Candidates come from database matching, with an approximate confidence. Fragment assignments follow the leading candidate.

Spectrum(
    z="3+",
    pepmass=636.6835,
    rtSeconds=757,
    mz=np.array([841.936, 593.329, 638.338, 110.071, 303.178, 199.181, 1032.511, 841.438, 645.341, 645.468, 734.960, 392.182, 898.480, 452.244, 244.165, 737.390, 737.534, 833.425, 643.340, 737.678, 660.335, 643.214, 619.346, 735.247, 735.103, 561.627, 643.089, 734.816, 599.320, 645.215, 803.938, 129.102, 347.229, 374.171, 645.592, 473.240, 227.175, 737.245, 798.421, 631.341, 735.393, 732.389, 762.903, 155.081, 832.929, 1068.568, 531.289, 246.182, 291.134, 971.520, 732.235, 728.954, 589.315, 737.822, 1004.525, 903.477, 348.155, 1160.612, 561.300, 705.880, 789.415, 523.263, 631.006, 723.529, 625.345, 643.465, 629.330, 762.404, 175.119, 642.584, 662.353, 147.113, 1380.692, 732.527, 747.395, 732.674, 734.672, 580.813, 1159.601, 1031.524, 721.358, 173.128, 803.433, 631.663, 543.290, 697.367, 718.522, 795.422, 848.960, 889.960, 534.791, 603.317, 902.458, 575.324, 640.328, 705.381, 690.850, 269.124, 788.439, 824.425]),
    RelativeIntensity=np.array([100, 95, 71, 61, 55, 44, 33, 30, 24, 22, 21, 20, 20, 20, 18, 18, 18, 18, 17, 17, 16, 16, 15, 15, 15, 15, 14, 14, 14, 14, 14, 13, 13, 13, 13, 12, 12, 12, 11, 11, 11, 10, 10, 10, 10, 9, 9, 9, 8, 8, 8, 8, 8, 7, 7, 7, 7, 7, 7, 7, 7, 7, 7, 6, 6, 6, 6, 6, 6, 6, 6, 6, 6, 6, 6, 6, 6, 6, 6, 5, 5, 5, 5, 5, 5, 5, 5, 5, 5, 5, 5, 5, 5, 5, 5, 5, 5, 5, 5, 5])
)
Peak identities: 175.119 = y1 +R; 303.178 = y2 +Q; 531.289 = y4 +LD; 660.335 = y5 +E; 788.439 = y6 +K; 902.458 = y7 +N; 1031.524 = y8 +E; 1159.601 = y9 +K; 705.381 = y11++ +HL; 762.404 = y12++ +N; 841.438 = y14++ +SA; 227.175 = b2 +LL; 803.433 = b14++; 789.415 = y13-NH3++; 832.929 = y14-NH3++; 732.389 = b7-NH3; 199.181 = a2; 631.006 = parent-NH3+++; 110.071 = imm H; 631.341 = parent-NH3+++ M+1; 705.880 = y11++ M+1; 762.903 = y12++ M+1; 833.425 = y14-NH3++ M+1; 1160.612 = y9 M+1
ID: LLSANHLKENKELDQR [firm]
Precursor neutral mass: 1907.029 Da

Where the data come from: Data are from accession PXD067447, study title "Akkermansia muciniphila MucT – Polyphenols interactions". Source organism: Akkermansia muciniphila ATCC BAA-835. Recorded for this sample: strain: MucT (ATCC BAA-835); material: cells; medium: basal medium; treatment: vehicle control; time: 12 h. Digested with trypsin. Instrument: Orbitrap Exploris 480; fragmentation: HCD.